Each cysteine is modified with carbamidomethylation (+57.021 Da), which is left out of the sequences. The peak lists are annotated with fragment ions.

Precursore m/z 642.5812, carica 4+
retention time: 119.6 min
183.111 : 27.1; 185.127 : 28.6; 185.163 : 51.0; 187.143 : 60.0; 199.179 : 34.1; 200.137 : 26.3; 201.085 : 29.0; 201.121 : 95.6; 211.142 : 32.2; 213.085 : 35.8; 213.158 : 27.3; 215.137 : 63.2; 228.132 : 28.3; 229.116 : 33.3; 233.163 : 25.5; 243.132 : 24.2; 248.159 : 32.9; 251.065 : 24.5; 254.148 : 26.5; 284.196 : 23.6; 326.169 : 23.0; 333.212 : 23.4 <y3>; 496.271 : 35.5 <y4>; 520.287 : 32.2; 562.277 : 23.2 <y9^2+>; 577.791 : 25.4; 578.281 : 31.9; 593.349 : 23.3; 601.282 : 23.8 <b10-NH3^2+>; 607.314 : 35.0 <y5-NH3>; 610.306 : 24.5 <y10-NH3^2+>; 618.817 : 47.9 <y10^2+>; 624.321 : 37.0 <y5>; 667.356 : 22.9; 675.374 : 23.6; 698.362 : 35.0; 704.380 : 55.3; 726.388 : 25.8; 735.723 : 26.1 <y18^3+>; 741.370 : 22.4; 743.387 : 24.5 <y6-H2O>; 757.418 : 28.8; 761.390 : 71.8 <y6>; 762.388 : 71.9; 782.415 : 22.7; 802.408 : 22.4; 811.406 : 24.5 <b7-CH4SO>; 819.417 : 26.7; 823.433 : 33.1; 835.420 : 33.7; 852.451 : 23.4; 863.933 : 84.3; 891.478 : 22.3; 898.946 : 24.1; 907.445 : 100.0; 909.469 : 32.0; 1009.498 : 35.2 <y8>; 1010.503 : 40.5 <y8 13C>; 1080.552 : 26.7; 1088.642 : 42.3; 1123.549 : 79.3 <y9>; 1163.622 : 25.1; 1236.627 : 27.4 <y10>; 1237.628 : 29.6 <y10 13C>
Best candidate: M(ox)SQLERNIETIINTFHQYSVK
Posterior probability: 90%
PTMs: oxidation on M1
Formula: C112H179N31O36S
Monoisotopic mass: 2566.2850 Da
Precursor error: +4.2 ppm
Backbone bonds with an ion: 8 of 20
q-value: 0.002
Measured neutral mass: 2566.296 Da
Order taken from the database: M1-Q3, L4-I11, T14-F15, S19-K21

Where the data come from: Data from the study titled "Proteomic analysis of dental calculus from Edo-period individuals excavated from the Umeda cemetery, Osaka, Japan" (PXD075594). Palaeoproteomic analysis of dental calculus from premodern commoners buried in an urban cemetery, used to identify dietary proteins and assess the accessibility of food items. Calculus from each individual was extracted separately, and EDTA and pellet fractions were analysed by LC-MS/MS alongside bone collagen stable isotope analysis. Experimental condition: organism: Homo sapiens; material: dental calculus (archaeological). The sample was digested using trypsin. The peptide ions were fragmented by HCD; the mass spectrometer was Q Exactive Plus.